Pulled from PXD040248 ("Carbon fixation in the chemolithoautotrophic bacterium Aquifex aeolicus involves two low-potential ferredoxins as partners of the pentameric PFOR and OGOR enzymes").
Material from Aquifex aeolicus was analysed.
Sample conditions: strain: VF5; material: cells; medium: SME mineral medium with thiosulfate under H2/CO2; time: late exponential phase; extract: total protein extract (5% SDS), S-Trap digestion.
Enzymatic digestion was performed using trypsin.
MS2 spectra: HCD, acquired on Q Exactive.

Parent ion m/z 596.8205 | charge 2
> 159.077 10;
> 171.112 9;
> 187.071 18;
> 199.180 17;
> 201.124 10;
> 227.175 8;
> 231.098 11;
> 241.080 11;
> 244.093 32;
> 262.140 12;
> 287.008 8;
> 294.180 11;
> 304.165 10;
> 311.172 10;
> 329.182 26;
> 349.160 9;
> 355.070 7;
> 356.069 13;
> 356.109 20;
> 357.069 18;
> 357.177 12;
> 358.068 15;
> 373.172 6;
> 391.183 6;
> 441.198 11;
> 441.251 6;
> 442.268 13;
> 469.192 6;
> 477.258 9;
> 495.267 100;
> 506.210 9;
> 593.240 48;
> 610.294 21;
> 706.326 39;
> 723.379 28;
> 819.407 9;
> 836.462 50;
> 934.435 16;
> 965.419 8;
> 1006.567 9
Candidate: GEGILLDPGGHK
Confidence in the match: 0.99
Mods: none
Mass error: +1.4 ppm
Bonds covered: 6 of 11
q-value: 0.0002
Protein match: Metallo-beta-lactamase domain-containing protein (aq_990, O67114)
Species: Aquifex aeolicus
Precursor neutral mass: 1191.626 Da
Order not fixed by the main ion series: G1-E2, P8-K12
Assigned peaks:
* 495.27 = y5
* 836.46 = y8
* 244.09 = b3
* 723.38 = y7
* 329.18 = a4
* 610.29 = y6
* 187.07 = b2
* 199.18 = internal IL-CO
* 357.18 = b4
* 159.08 = a2
* 171.11 = internal GI
* 1006.57 = y10
* 349.16 = internal PGGH
* 227.18 = internal IL